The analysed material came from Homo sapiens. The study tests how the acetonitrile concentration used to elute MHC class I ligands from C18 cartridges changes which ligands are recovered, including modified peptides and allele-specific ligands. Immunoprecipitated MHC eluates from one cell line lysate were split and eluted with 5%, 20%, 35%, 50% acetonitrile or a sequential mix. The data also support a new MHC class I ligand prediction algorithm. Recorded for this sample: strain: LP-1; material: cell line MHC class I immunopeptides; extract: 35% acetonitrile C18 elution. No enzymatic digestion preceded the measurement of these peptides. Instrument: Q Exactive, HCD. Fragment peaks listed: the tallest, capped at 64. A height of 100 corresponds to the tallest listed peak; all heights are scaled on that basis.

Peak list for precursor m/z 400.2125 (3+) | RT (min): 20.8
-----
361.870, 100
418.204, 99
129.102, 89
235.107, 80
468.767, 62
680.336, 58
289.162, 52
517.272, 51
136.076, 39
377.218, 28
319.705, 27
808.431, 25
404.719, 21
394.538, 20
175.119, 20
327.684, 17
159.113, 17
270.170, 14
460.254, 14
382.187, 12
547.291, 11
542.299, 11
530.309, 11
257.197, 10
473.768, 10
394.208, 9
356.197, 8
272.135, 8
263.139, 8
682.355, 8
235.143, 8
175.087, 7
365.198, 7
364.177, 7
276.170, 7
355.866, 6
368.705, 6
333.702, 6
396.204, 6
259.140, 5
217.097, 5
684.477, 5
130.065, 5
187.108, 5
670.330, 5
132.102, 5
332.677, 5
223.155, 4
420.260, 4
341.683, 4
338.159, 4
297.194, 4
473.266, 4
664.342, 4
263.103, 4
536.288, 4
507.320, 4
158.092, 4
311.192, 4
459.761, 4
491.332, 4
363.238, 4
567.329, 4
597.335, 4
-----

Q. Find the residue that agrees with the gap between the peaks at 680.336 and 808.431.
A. A residue mass of 128.095, that of lysine (K), matches the observed gap of 128.095.

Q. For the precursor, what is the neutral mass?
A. It is 1197.616 Da, since (m/z − 1.00728) × 3 gives that value.

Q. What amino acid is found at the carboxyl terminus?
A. It is arginine (R).

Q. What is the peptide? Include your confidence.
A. DFKKYVENR
Est. probability: 99%
Alternatives: none found

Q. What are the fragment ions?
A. y8³⁺ at 361.87; y3 at 418.20; a2 at 235.11; y7²⁺ at 468.77; y5 at 680.34; y2 at 289.16; y4 at 517.27; immonium Y at 136.08; y6 at 808.43; y6²⁺ at 404.72; p-NH3³⁺ at 394.54; y1 at 175.12; y7-NH3²⁺ at 460.25; y8²⁺ at 542.30; int. KK at 257.20; p-H2O³⁺ at 394.21; y2-NH3 at 272.14; int. YV at 263.14; b5 at 682.36; int. YV-CO at 235.14; int. FK at 276.17; y6-NH3²⁺ at 396.20; y4²⁺ at 259.14; b5-H2O²⁺ at 332.68; int. KKY at 420.26; b5²⁺ at 341.68; b5-H2O at 664.34; b2 at 263.10; y1-NH3 at 158.09; y7-H2O²⁺ at 459.76; int. FKKY at 567.33